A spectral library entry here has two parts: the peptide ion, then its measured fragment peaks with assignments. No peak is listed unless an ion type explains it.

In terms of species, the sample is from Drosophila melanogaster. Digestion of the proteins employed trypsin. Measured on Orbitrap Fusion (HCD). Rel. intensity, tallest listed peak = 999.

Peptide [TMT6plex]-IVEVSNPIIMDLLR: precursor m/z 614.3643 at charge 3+
158.092 29 y1-NH3
175.119 177 y1
183.149 297 int(PI-CO)
184.072 18 int(SN-H2O)
199.180 32 int(II-CO)
202.082 41 int(SN)
211.144 121 int(PI)
227.175 27 int(II)
229.118 36 int(VE)
230.170 129 cleaved tag
247.074 28 int(MD)
271.176 59 y2-NH3
288.202 32 y2
315.259 75 a1
324.228 29 int(PII)
343.254 225 b1
360.158 147 int(IMD)
384.260 25 y3-NH3
401.286 326 y3
414.327 20 a2
442.322 269 b2
473.242 55 int(IIMD)
499.287 22 y4-NH3
516.313 140 y4
543.369 78 a3
570.295 29 int(PIIMD)
571.364 929 b3
630.325 25 y5-NH3
642.438 51 a4
647.354 432 y5
652.423 18 b4-H2O
670.433 370 b4
729.469 24 a5
739.454 358 b5-H2O
743.411 21 y6-NH3
757.464 314 b5
760.437 999 y6
843.513 93 a6
853.497 179 b6-H2O
871.508 596 b6
873.521 260 y7
970.574 358 y8
1084.616 21 y9
Reliability: 0.99

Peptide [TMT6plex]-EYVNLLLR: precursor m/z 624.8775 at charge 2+
136.075 59 Imm-Y
158.092 127 y1-NH3
175.119 856 y1
230.169 852 cleaved tag
271.175 136 y2-NH3
288.202 74 y2
331.217 168 a1
359.212 289 b1
377.181 58 int(YVN)
494.279 62 a2
522.274 302 b2
611.386 69 y5-NH3
621.343 282 b3
628.412 91 y5
707.391 68 a4
727.481 113 y6
735.385 999 b4
820.474 190 a5
848.469 800 b5
890.543 355 y7
961.553 334 b6
Reliability: 0.99

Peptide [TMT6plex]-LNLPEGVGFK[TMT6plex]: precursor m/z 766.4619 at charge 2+
120.080 35 Imm-F
227.102 30 int(PE)
230.169 938 cleaved tag
284.123 43 int(PEG)
315.258 226 a1
343.253 359 b1
376.274 371 y1
383.191 28 int(PEGV)
429.301 128 a2
457.296 974 b2
481.777 33 y7(2+)
523.342 112 y2
542.385 464 a3
570.379 535 b3
580.364 435 y3
679.432 87 y4
736.453 343 y5
757.458 32 prec-H2O(2+)
757.952 91 prec-NH3(2+)
768.479 42 a5
796.475 127 b5
847.486 24 y6-H2O
853.496 129 b6
865.496 94 y6
924.569 71 a7
944.538 51 y7-H2O
952.564 115 b7
962.548 999 y7
1009.585 70 b8
1075.631 122 y8
1128.659 24 a9
1156.653 41 b9
1189.674 151 y9
Reliability: 0.99

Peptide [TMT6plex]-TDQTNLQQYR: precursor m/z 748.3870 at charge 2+
136.075 168 Imm-Y
158.092 230 y1-NH3
175.119 548 y1
230.170 759 cleaved tag
242.149 57 int(LQ)
257.124 81 int(QQ)
303.222 177 a1
321.155 208 y2-NH3
331.217 235 b1
338.181 160 y2
446.243 974 b2
449.213 105 y3-NH3
466.240 123 y3
546.307 101 a3
574.302 342 b3
594.298 138 y4
647.354 94 a4
657.339 83 b4-H2O
675.349 284 b4
707.381 132 y5
739.381 132 prec-H2O(2+)
739.875 220 prec-NH3(2+)
761.397 133 a5
771.382 71 b5-H2O
789.392 954 b5
804.398 112 y6-NH3
821.424 192 y6
874.481 225 a6
902.476 417 b6
922.472 216 y7
1002.540 94 a7
1030.534 407 b7
1032.520 94 y8-H2O
1033.503 185 y8-NH3
1050.530 999 y8
1158.592 171 b8
1165.556 321 y9
Reliability: 0.99

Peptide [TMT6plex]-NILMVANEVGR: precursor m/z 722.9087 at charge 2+
158.092 130 y1-NH3
175.119 346 y1
186.087 74 int(AN)
215.114 140 y2-NH3
230.170 583 cleaved tag
232.140 116 y2
244.092 110 int(NE)
245.131 35 int(LM)
285.155 43 int(VAN)
314.182 89 y3-NH3
315.129 117 int(ANE)
316.218 234 a1
331.208 440 y3
343.161 45 int(NEV)
344.212 999 b1
414.198 92 int(VANE)
429.302 413 a2
457.297 622 b2
460.251 74 y4
542.386 61 a3
557.267 92 y5-NH3
570.381 716 b3
574.294 93 y5
645.331 234 y6
673.426 51 a4
684.395 29 b4-NH3
701.421 873 b4
713.905 41 prec-H2O(2+)
714.398 208 prec-NH3(2+)
744.399 239 y7
772.495 50 a5
800.490 449 b5
871.527 289 b6
875.440 437 y8
985.570 159 b7
988.524 552 y9
1086.617 35 a8
1101.608 279 y10
1114.612 175 b8
Reliability: 0.99

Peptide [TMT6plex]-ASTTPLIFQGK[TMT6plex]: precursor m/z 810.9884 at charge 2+
230.170 999 cleaved tag
273.212 134 a1
301.207 176 b1
324.227 35 int(PLI)
360.244 43 a2
376.275 213 y1
388.239 135 b2
433.296 239 y2
461.291 84 a3
471.277 49 b3-H2O
489.286 200 b3
544.328 45 y3-NH3
561.355 150 y3
562.339 94 a4
572.323 93 b4-H2O
590.334 305 b4
708.423 282 y4
772.475 74 a6
800.471 207 b6
821.507 118 y5
885.559 54 a7
913.554 146 b7
1031.644 242 y7
1060.621 54 b8
1061.625 54 b8+i
1132.689 42 y8
Reliability: 0.99